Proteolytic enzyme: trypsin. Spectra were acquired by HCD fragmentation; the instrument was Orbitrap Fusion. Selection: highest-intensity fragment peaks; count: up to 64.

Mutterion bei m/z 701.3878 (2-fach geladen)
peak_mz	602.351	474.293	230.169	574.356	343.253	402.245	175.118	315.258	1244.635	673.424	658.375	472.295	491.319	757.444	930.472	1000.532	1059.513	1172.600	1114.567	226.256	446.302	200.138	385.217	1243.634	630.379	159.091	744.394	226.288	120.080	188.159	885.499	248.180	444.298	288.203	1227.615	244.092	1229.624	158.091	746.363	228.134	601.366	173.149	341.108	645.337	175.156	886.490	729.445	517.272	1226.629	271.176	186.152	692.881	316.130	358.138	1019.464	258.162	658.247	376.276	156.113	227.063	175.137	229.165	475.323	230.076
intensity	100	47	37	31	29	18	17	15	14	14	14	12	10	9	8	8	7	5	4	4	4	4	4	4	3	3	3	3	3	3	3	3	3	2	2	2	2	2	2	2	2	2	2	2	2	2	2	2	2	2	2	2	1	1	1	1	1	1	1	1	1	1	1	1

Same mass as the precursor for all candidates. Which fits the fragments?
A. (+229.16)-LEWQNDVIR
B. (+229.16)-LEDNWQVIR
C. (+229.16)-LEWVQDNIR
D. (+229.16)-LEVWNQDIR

Option C, (+229.16)-LEWVQDNIR.

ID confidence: 99%
Peak labels:
| m/z | ion |
|---|---|
| 175.118 | y1+ |
| 288.203 | y2+ |
| 402.245 | y3+ |
| 517.272 | y4+ |
| 645.337 | y5+ |
| 744.394 | y6+ |
| 930.472 | y7+ |
| 1059.513 | y8+ |
| 343.253 | b1+ |
| 472.295 | b2+ |
| 658.375 | b3+ |
| 757.444 | b4+ |
| 885.499 | b5+ |
| 1000.532 | b6+ |
| 1114.567 | b7+ |
| 158.091 | y1-NH3+ |
| 271.176 | y2-NH3+ |
| 385.217 | y3-NH3+ |
| 315.258 | a1+ |
| 444.298 | a2+ |
| 630.379 | a3+ |
| 729.445 | a4+ |
| 692.881 | precursor-NH3++ |
| 159.091 | Imm-W |
| 230.169 | intact tag |